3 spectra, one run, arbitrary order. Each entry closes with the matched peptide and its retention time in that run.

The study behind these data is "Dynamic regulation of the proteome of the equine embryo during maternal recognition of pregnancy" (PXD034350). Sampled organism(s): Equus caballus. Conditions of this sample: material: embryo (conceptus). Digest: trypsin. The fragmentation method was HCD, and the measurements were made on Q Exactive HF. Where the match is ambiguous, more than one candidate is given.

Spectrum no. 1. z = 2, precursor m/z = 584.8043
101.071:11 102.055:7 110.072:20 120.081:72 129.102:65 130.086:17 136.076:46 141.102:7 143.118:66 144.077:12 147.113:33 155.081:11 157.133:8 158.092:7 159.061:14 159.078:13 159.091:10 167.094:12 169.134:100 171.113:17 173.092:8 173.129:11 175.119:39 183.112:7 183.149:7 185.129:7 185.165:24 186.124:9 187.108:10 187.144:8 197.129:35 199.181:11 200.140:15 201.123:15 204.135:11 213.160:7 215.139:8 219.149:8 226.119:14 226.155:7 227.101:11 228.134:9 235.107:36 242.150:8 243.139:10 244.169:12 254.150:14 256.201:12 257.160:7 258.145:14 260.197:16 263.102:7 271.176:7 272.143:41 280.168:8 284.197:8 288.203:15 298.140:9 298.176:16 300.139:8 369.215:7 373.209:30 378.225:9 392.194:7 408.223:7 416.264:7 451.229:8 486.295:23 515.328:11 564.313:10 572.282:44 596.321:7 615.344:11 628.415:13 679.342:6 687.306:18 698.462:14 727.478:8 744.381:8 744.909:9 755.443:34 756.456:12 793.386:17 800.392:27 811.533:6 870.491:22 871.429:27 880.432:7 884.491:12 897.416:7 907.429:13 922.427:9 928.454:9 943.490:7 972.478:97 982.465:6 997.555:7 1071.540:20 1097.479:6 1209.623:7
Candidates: {"PVTALDYSFR": 0.99}
Peaks accounted for: 169.134 a2, 972.478 y8, 120.081 imm F, 136.076 imm Y, 572.282 y4, 175.119 y1, 197.129 b2, 800.392 y6, 871.429 y7, 1071.540 y9, 687.306 y5, 298.176 b3, 280.168 b3-H2O, 369.215 b4, 158.092 y1-NH3, 392.194 y3-NH3
Recorded at 35.5 min

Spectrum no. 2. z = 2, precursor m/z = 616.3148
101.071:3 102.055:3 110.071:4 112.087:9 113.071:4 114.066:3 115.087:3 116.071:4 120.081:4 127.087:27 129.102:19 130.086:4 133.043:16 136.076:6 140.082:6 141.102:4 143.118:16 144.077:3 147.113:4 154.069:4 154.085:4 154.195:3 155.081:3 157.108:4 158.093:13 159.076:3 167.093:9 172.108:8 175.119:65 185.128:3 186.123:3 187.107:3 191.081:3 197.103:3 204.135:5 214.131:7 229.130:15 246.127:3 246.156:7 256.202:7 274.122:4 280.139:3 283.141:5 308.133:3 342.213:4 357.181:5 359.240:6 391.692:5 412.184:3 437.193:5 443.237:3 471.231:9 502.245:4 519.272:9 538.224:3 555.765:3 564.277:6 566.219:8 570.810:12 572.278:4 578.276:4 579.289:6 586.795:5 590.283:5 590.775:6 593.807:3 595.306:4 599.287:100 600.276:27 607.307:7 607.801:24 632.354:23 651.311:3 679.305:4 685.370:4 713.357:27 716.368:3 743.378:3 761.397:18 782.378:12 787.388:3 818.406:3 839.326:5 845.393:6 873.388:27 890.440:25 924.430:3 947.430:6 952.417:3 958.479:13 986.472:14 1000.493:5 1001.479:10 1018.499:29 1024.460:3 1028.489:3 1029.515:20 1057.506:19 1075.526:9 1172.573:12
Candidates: {"[Carbamidomethyl]-RQEELC[Carbamidomethyl]LAR": 0.85}
Peaks accounted for: 175.119 y1, 1018.499 y8, 873.388 b6, 600.276 b4, 713.357 b5, 890.440 y7, 607.801 prec-NH3 2+, 632.354 y5, 1029.515 a8, 1057.506 b8, 761.397 y6, 133.043 imm C(cam), 229.130 y2-NH3, 986.472 b7, 958.479 a7, 158.093 y1-NH3, 1001.479 y8-NH3, 471.231 b3, 519.272 y4, 112.087 imm R-NH3, 246.156 y2, 214.131 b1, 607.307 prec-H2O 2+, 845.393 a6, 359.240 y3, 437.193 b6 2+, 357.181 b5 2+, 1000.493 y8-H2O, 572.278 a4, 274.122 int. LC[Carbamidomethyl], 342.213 y3-NH3, 502.245 y4-NH3, 157.108 y1-H2O, 101.071 imm Q, 443.237 a3, 185.128 int. LA, 246.127 int. LC[Carbamidomethyl]-CO, 102.055 imm E
Recorded at 26.3 min

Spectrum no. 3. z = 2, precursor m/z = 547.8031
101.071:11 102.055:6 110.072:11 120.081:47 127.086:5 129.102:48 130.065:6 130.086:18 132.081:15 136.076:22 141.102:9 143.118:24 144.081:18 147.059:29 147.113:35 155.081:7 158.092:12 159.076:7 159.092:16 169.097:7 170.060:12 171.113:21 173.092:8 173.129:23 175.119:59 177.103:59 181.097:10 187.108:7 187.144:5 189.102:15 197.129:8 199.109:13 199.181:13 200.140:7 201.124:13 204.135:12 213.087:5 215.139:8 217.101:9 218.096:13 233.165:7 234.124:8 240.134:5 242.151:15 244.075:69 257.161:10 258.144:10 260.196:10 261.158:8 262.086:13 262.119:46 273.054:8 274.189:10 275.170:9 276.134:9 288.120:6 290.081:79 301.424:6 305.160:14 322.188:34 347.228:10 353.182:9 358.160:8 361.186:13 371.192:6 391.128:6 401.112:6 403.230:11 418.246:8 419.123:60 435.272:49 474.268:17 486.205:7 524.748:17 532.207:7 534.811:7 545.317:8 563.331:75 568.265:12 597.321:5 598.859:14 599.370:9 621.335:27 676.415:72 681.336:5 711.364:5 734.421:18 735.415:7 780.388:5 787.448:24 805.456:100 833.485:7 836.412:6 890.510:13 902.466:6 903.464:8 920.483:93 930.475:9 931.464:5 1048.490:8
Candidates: {"[Carbamidomethyl]-FGVIFAGAQK": 0.85}
Peaks accounted for: 177.103 a1, 129.102 y1-H2O, 120.081 imm F, 262.119 b2, 147.113 y1, 621.335 b5, 734.421 y7, 130.086 y1-NH3, 474.268 b4, 361.186 b3, 890.510 y9, 101.071 imm Q, 403.230 y4, 258.144 y2-NH3, 257.161 y2-H2O, 275.170 y2, 930.475 b9-H2O, 234.124 a2, 833.485 y8, 931.464 b9-NH3
Recorded at 36.9 min